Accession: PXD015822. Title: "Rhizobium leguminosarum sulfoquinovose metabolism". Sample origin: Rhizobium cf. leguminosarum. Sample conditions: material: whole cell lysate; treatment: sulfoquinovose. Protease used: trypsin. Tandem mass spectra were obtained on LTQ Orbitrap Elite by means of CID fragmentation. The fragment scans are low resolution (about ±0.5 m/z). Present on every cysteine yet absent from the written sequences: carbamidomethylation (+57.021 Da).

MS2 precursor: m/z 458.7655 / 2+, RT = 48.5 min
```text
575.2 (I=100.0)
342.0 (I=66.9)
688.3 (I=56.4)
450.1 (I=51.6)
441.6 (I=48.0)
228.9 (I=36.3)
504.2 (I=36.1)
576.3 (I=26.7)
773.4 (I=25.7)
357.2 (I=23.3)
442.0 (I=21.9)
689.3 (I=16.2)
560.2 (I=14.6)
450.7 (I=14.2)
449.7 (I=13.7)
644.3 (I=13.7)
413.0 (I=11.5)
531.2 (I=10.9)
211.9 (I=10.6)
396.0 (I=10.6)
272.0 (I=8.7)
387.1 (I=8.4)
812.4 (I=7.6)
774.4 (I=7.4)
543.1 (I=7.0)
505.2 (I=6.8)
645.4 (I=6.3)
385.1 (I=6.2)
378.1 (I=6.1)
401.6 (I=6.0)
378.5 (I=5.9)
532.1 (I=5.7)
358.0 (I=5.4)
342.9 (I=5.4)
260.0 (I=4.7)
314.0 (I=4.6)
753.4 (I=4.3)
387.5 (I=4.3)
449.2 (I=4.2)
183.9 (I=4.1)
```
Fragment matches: 260.0 [y2 +LK] | 357.2 [y3 +P] | 504.2 [y4 +F] | 575.2 [y5 +A] | 688.3 [y6 +I] | 401.6 [y7^2 +N] | 228.9 [b2 +NN] | 342.0 [b3 +I] | 413.0 [b4 +A] | 560.2 [b5 +F] | 211.9 [b2-17] | 396.0 [b4-17] | 543.1 [b5-17] | 753.4 [b7-17] | 314.0 [a3] | 385.1 [a4] | 450.1 [precursor-18^2] | 450.7 [precursor-17^2] | 358.0 [y3 13C] | 505.2 [y4 13C] | 576.3 [y5 13C] | 689.3 [y6 13C]
Candidate sequences: {"NNIAFPLK": "99%"}
Precursor mass error: -1.5 ppm
Matched intensity: 71%
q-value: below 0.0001
Precursor neutral mass: 915.516 Da
Order not shown by the fragments: L7-K8